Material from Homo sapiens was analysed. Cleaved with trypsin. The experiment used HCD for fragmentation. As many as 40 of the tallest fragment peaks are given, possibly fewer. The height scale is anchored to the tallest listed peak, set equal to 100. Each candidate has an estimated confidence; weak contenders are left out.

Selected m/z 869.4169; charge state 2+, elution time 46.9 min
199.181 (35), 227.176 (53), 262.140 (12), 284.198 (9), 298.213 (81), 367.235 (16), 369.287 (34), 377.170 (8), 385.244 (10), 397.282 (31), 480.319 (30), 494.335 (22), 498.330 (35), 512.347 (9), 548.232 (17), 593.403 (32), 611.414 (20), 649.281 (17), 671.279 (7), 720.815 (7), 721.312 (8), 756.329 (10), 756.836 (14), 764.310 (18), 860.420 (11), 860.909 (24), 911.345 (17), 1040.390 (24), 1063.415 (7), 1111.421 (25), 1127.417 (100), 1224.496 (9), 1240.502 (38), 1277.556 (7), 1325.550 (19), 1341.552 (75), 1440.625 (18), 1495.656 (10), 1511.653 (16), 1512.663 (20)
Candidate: ILAVTISEM(ox)DTGNDDK
Confidence: 0.99
Precursor mass error: +3.1 ppm
Explained intensity: 87%
Taxon: Homo sapiens
Order not shown by the fragments: G12-N13, D15-K16
Assigned peaks: 1127.417 y10, 298.213 b3, 1341.552 y12, 227.176 b2, 1240.502 y11, 199.181 a2, 498.330 b5, 369.287 a4, 593.403 b6-H2O, 397.282 b4, 480.319 b5-H2O, 1040.390 y9, 860.909 p-NH3²⁺, 1512.663 y14 M+1, 611.414 b6, 1440.625 y13, 764.310 y7, 911.345 y8, 649.281 y6, 548.232 y5, 1511.653 y14, 756.836 y14²⁺ M+1, 262.140 y2, 385.244 int. LAVT, 756.329 y14²⁺, 284.198 int. LAV, 377.170 y3, 721.312 y13²⁺ M+1, 1063.415 y10-CH4SO, 720.815 y13²⁺, 671.279 y12²⁺, 1277.556 y12-CH4SO